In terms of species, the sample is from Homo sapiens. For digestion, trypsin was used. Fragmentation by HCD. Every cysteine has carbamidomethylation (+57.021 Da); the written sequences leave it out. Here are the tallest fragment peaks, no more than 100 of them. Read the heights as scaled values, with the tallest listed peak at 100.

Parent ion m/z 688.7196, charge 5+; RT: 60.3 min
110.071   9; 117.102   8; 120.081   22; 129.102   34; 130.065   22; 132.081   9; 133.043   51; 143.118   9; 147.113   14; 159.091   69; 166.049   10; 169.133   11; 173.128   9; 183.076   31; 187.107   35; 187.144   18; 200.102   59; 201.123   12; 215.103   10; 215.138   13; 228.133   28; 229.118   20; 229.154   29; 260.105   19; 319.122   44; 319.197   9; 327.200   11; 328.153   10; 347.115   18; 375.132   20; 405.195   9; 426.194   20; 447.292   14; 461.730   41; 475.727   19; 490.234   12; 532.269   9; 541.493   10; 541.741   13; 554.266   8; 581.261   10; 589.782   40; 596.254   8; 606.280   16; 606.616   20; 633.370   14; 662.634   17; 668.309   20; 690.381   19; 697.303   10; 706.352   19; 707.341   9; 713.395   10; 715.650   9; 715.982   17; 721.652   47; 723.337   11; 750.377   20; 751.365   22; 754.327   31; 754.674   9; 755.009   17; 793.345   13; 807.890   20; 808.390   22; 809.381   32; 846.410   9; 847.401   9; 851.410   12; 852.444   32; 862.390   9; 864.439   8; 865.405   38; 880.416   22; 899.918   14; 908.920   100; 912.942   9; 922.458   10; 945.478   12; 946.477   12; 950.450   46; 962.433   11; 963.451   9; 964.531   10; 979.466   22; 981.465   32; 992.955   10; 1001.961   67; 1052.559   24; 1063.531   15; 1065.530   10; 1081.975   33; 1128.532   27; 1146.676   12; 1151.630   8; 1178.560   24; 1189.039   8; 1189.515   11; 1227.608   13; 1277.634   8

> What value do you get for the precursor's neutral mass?
3438.562 Da; that is (m/z − 1.00728) times 5.

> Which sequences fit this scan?
1. AQQMHTGPVLDVCWSDDGSKVFTASCDKTAK	0.99

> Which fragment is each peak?
908.920 y17++, 159.091 imm W, 1001.961 y18++, 200.102 b2, 133.043 imm C(cam), 721.652 y19+++, 950.450 b9, 319.122 internal-CW-CO, 589.782 b11++, 865.405 y16++, 187.107 internal-DV-CO, 129.102 y1-H2O, 1081.975 y19++, 809.381 y7, 981.465 y9, 754.327 b7, 183.076 b2-NH3, 1128.532 y10, 1178.560 b11, 808.390 y15++ isotope, 120.081 imm F, 880.416 y8, 668.309 y18+++, 750.377 y14++, 426.194 b8++, 606.616 y17+++ isotope, 229.118 internal-LD, 807.890 y15++, 375.132 internal-DVC, 260.105 internal-QM, 475.727 b9++, 347.115 internal-CW, 755.009 y20+++ isotope, 606.280 y17+++, 1063.531 b10, 147.113 y1, 899.918 y17-H2O++, 447.292 y4, 1227.608 y11, 201.123 y2-NH3, 992.955 y18-H2O++, 697.303 b6, 215.103 internal-DV, 922.458 a9, 754.674 y20+++, 110.071 imm H, 963.451 y9-H2O, 319.197 y3, 532.269 b10++, 405.195 y7++, 1277.634 b12, 596.254 b5

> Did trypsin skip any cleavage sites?
2 altogether: after K20 and K28.

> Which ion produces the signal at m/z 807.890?
The peak at m/z 807.890 comes from y15++, that is, the last 15 residues (DGSKVFTASCDKTAK), charge 2+.

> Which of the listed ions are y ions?
y1, y3, y4, y7, y8, y9, y10, y11, y14, y15, y16, y17, y18, y19 and y20.

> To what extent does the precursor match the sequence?
We calculate m/z 688.7201, so the error is -0.8 ppm.